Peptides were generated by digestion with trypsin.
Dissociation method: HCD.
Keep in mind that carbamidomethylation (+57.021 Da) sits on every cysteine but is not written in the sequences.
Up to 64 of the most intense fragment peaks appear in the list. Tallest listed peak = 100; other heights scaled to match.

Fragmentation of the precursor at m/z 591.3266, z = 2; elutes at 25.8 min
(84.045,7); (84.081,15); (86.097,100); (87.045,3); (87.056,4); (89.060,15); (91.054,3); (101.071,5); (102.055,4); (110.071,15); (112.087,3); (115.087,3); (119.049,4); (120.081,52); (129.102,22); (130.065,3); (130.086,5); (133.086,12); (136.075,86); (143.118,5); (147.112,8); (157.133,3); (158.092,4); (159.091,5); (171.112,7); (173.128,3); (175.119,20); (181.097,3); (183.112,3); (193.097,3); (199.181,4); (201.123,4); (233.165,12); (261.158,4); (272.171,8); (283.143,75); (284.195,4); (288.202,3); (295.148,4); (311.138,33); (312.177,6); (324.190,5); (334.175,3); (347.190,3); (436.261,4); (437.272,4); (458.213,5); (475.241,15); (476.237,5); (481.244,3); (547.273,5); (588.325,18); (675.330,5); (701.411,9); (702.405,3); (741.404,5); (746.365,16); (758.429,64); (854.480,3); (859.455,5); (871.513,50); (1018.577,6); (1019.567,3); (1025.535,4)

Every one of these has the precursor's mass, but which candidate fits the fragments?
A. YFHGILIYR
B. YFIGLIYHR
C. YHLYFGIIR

Candidate B: YFIGLIYHR.

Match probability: 99%
Assigned peaks: 86.10 immonium L/I | 110.07 immonium H | 112.09 immonium R-17 | 120.08 immonium F | 136.08 immonium Y | 143.12 int. IG-28 | 158.09 y1-17 | 171.11 int. IG | 175.12 y1 | 233.17 int. FI-28 | 261.16 int. FI | 283.14 a2 | 284.20 int. IGL | 295.15 y2-17 | 311.14 b2 | 312.18 y2 | 436.26 y7^2+ | 458.21 y3-17 | 475.24 y3 | 481.24 b4 | 588.33 y4 | 701.41 y5 | 741.40 y6-17 | 758.43 y6 | 854.48 y7-17 | 871.51 y7 | 1018.58 y8